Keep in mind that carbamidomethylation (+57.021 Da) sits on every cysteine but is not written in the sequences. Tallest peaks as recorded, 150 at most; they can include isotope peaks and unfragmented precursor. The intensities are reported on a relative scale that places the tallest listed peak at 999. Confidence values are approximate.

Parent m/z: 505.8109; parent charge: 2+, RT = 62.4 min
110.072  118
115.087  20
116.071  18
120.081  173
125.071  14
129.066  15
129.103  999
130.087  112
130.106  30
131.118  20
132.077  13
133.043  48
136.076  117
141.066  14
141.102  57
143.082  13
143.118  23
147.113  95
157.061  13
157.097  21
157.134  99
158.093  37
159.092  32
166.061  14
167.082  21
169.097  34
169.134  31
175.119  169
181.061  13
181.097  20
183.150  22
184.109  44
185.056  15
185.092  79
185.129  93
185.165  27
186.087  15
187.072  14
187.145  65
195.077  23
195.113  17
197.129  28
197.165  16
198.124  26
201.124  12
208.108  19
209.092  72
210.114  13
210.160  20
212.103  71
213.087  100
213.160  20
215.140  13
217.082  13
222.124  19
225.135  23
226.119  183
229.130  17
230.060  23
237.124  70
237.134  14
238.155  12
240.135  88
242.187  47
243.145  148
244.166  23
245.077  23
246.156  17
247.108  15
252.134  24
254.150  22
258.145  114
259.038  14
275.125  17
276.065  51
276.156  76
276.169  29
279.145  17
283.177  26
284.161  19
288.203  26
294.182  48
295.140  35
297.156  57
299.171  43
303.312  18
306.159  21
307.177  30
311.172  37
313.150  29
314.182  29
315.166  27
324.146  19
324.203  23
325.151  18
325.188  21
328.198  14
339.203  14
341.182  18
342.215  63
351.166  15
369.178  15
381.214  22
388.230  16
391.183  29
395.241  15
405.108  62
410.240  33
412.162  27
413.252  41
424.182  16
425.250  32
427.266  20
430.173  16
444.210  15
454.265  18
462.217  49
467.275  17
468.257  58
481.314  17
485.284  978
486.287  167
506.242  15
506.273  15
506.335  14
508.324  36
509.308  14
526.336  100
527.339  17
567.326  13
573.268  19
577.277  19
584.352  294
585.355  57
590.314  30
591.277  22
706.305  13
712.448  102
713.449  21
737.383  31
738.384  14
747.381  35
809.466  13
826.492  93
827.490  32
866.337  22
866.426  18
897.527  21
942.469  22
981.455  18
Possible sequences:
* LANKVPAAAR (99%)
Monoisotopic mass: 1009.6033 Da
Mass error: +3.9 ppm
Explained intensity: 38%
Cleavages seen: 8 of 9
Species: Mus musculus
Measured neutral mass: 1009.607 Da
Peptide ends: one end was not made by the enzyme
Fragment ions:
| m/z | ion |
|---|---|
| 157.134 | a2 |
| 158.093 | y1-NH3 |
| 175.119 | y1 |
| 185.129 | b2 |
| 229.130 | y2-NH3 |
| 240.135 | internal-PAA |
| 243.145 | y5^2 |
| 246.156 | y2 |
| 299.171 | b3 |
| 311.172 | internal-PAAA |
| 314.182 | internal-ANK |
| 339.203 | b7-NH3^2 |
| 342.215 | internal-NKV |
| 388.230 | y4 |
| 410.240 | b4-NH3 |
| 413.252 | internal-ANKV |
| 427.266 | b4 |
| 468.257 | y5-NH3 |
| 485.284 | y5 |
| 486.287 | y5 iso1 |
| 508.324 | b5-H2O |
| 509.308 | b5-NH3 |
| 526.336 | b5 |
| 527.339 | b5 iso1 |
| 567.326 | y6-NH3 |
| 584.352 | y6 |
| 585.355 | y6 iso1 |
| 712.448 | y7 |
| 713.449 | y7 iso1 |
| 809.466 | y8-NH3 |
| 826.492 | y8 |
| 827.490 | y8 iso1 |
| 897.527 | y9 |

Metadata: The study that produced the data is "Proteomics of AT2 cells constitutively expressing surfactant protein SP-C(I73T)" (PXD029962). Species: Mus musculus. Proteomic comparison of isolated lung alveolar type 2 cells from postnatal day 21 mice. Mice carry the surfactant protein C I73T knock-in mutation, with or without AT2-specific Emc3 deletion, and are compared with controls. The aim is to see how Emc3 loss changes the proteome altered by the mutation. The sample: strain: C57BL/6J; material: isolated lung alveolar type 2 cells; genotype: wild type (WT/CreERT). Digestion enzyme: trypsin. Precursors were fragmented using HCD; instrument: Q Exactive HF.